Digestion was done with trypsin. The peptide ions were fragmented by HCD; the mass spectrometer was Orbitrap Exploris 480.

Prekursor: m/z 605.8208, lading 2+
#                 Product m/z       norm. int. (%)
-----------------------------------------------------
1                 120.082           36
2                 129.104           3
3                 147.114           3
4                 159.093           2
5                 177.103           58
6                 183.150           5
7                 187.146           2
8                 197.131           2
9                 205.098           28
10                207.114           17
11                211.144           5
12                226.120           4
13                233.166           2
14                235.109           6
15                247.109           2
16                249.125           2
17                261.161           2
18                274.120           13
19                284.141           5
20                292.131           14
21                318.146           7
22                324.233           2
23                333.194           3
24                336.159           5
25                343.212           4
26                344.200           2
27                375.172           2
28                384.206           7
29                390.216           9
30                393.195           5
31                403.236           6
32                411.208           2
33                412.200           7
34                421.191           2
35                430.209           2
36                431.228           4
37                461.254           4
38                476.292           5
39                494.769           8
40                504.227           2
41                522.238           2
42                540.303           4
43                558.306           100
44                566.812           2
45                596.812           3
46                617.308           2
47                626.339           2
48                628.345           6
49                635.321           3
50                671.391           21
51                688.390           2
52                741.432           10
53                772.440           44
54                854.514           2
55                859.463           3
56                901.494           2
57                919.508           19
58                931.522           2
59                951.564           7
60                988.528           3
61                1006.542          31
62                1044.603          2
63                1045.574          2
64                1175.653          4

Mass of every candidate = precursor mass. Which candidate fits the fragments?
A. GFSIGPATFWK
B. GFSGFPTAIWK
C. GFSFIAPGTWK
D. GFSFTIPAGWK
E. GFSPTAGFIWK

Option D.

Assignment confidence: 0.99
Fragment matches: {"imm(F)": 120.082, "y(1)-H2O": 129.104, "y(1)": 147.114, "imm(W)": 159.093, "a(2)": 177.103, "internal IP-CO": 183.150, "b(2)": 205.098, "internal FS-CO": 207.114, "internal IP": 211.144, "internal PAG": 226.120, "internal FS": 235.109, "internal FT": 249.125, "b(3)-H2O": 274.120, "b(3)": 292.131, "internal SFT-H2O": 318.146, "y(2)": 333.194, "internal SFT": 336.159, "y(3)": 390.216, "internal PAGW": 412.200, "b(4)-H2O": 421.191, "y(4)": 461.254, "y(9)-H2O++": 494.769, "b(5)-H2O": 522.238, "y(5)": 558.306, "parent-H2O++": 596.812, "b(6)-H2O": 635.321, "y(6)": 671.391, "y(7)": 772.440, "y(8)-H2O": 901.494, "y(8)": 919.508, "y(9)-H2O": 988.528, "y(9)": 1006.542}
Apparently also in the isolation window: FLPILGIDPAR (2+), giving b(2) 261.161, y(3) 343.212, y(6) 628.345, y(7) 741.432, y(8) 854.514, y(9) 951.564